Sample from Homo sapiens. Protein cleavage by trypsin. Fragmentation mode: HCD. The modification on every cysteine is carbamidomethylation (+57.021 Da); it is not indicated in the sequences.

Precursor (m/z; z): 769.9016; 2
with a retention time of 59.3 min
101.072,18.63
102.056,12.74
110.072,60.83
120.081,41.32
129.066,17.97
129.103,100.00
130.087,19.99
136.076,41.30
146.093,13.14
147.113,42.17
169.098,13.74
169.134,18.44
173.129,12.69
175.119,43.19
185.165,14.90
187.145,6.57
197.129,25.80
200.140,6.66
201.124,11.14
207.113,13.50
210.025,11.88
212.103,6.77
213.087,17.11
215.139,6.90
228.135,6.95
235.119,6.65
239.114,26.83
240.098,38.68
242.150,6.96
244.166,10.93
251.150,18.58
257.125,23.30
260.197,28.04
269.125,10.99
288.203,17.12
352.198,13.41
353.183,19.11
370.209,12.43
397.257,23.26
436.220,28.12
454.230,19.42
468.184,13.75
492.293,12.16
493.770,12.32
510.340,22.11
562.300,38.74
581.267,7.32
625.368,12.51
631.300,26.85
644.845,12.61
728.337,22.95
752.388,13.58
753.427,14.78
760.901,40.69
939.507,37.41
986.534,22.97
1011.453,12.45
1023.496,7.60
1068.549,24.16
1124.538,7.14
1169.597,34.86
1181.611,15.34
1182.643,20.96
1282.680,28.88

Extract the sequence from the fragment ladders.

Given a precursor m/z of 769.9016 and a charge of 2+, the neutral mass equals 1537.789 Da.

Reading the y ions from the C-terminus, with water plus a proton (19.018) as the start:
y1 147.113: +128.095 = K
y2 260.197: +113.084 = L/I
y3 397.257: +137.060 = H
y4 510.340: +113.083 = L/I
y5 625.368: +115.028 = D
y6 753.427: +128.059 = Q
y7 939.507: +186.080 = W
y8 1068.549: +129.042 = E
y9 1169.597: +101.048 = T
y10 1282.680: +113.083 = L/I
Subtract the last y ion from the whole peptide (MH+): 256.12 = tentatively Q + Q

Reading the b ions from the N-terminus, with a proton (1.007) as the start:
b2 257.125: +256.118 = tentatively Q + Q
b3 370.209: +113.084 = L/I

Sequence with mass gaps: <256.118>LTEWQDLHLK. I and L are not distinguished.

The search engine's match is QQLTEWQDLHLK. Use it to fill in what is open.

Gap 256.118 -> QQ (256.117)
The whole peptide comes to 1537.789 Da, against 1537.789 measured.

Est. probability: 99%
Identified fragments: y1 147.113, y2 260.197, y3 397.257, y4 510.340, y5 625.368, y6 753.427, y7 939.507, y8 1068.549, y9 1169.597, y10 1282.680, b2 257.125, b3 370.209, y1-H2O 129.103, y1-NH3 130.087, b2-H2O 239.114, b2-NH3 240.098, b3-H2O 352.198, b3-NH3 353.183, b4-NH3 454.230, b8-H2O 1011.453, b9-H2O 1124.538, b10-H2O(2+) 631.300, a1 101.072, precursor-H2O(2+) 760.901, int(LT-CO) 187.145, int(LT-H2O) 197.129, int(LT) 215.139, int(QL) 242.150, int(LH) 251.150, imm(E) 102.056, imm(H) 110.072